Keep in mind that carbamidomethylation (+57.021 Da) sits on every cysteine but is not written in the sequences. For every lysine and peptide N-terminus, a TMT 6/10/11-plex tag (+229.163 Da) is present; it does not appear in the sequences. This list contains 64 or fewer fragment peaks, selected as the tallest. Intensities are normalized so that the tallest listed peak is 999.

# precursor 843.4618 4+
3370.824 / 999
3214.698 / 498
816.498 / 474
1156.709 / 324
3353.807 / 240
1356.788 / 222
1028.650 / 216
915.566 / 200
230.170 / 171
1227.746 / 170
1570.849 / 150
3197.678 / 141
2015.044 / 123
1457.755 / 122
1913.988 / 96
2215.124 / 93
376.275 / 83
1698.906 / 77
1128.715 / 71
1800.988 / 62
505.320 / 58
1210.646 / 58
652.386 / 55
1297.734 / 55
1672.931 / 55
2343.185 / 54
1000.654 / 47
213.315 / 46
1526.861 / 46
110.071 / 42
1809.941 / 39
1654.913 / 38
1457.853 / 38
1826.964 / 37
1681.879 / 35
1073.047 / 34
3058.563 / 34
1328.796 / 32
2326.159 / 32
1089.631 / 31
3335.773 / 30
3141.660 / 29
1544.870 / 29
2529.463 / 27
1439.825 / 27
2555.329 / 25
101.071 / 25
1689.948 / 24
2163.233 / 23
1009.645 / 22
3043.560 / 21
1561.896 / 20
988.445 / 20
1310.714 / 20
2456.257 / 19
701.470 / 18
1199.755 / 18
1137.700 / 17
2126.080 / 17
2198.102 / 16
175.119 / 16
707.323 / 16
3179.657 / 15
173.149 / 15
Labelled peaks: [(376.28, "y1 +K"), (505.32, "y2 +E"), (652.39, "y3 +F"), (1009.65, "y4 +K"), (1137.70, "y5 +Q"), (1297.73, "y6 +C"), (1457.76, "y7 +C"), (1570.85, "y8 +L"), (1698.91, "y9 +Q"), (1826.96, "y10 +Q"), (1913.99, "y11 +S"), (2015.04, "y12 +T"), (2215.12, "y14 +AE"), (2343.19, "y15 +Q"), (2456.26, "y16 +L"), (2555.33, "y17 +V"), (701.47, "b2 +NK"), (816.50, "b3 +D"), (915.57, "b4 +V"), (1028.65, "b5 +L"), (1156.71, "b6 +Q"), (1227.75, "b7 +A"), (1356.79, "b8 +E"), (1544.87, "b10 +TS"), (1672.93, "b11 +Q"), (1800.99, "b12 +Q"), (1681.88, "y9-NH3"), (1809.94, "y10-NH3"), (2126.08, "y13-H2O"), (2198.10, "y14-NH3"), (2326.16, "y15-NH3"), (1439.83, "b9-H2O"), (1526.86, "b10-H2O"), (1654.91, "b11-H2O"), (1000.65, "a5"), (1128.72, "a6"), (1199.76, "a7"), (1328.80, "a8"), (3370.82, "prec"), (101.07, "immonium Q"), (230.17, "whole tag")]
Leading candidate: NKDVLQAETSQQLCCQKFEK - 0.99
Intensity explained: 76%; Bond coverage: 18 of 19; Protein: Sorting nexin-6 (SNX6, Q9UNH7); Protein's organism: Homo sapiens

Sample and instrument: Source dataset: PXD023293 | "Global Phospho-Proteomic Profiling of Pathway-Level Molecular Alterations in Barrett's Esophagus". The sample under study is from Homo sapiens. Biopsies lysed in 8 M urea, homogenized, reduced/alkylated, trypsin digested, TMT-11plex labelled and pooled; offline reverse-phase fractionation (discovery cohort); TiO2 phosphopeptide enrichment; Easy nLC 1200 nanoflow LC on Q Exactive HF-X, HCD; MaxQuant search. Experimental condition: material: esophageal biopsy; multiplexed: Barrett's esophagus, paired adjacent normal and non-Barrett's control biopsies. Digested with trypsin. Instrument = Q Exactive HF-X. Fragment peaks have been charge-reduced to 1+ wherever their charge could be determined.